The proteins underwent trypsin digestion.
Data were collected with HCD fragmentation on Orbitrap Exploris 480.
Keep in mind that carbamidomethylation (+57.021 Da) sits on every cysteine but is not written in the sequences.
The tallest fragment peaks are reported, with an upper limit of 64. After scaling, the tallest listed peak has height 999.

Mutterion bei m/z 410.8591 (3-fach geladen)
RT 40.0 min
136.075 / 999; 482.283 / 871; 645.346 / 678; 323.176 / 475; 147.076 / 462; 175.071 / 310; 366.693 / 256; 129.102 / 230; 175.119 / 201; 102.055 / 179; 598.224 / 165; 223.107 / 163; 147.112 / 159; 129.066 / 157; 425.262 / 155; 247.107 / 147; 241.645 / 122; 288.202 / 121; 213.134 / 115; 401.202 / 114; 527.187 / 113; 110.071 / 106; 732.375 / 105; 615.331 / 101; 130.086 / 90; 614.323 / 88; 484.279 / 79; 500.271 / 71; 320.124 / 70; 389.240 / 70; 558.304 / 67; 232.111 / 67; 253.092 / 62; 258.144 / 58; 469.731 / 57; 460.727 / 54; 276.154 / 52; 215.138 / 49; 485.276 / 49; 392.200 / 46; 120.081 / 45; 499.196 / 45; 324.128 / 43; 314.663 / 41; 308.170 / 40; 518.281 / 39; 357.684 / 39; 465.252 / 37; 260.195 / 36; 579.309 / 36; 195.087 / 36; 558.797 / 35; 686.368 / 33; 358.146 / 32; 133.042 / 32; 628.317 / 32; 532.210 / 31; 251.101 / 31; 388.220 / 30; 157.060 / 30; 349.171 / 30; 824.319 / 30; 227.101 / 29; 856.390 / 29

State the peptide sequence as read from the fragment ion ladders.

For precursor m/z 410.8591 and charge 3+: neutral mass 1229.555 Da.

The y-ion series, read from the C-terminus, with a start of 19.018 (water plus a proton):
y1 147.112: +128.094 = K
y2 276.154: +129.042 = E
y3 389.240: +113.086 = L/I
y4 518.281: +129.041 = E
y5 615.331: +97.050 = P
y6 686.368: +71.037 = A
Step from the final y ion to the whole peptide (MH+): 544.19 = residues left unassigned

These steps get as far as [544.19 Da]APELEK, leaving the gaps open. L stands for leucine or isoleucine, which have the same mass.

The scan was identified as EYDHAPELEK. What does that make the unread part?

544.19: EYDH, 544.192 by calculation
The peptide's calculated mass is 1229.556 Da.

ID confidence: almost certain, 99%
Interpreted peaks: 147.112: y1, 276.154: y2, 389.240: y3, 518.281: y4, 615.331: y5, 308.170: y5^2, 686.368: y6, 469.731: y8^2, 129.102: y1-18, 130.086: y1-17, 258.144: y2-18, 500.271: y4-18, 460.727: y8-18^2, 527.187: b4-18, 598.224: b5-18, 824.319: b7-18, 102.055: a1, 324.128: internal-DHA, 110.071: imm H, 136.075: imm Y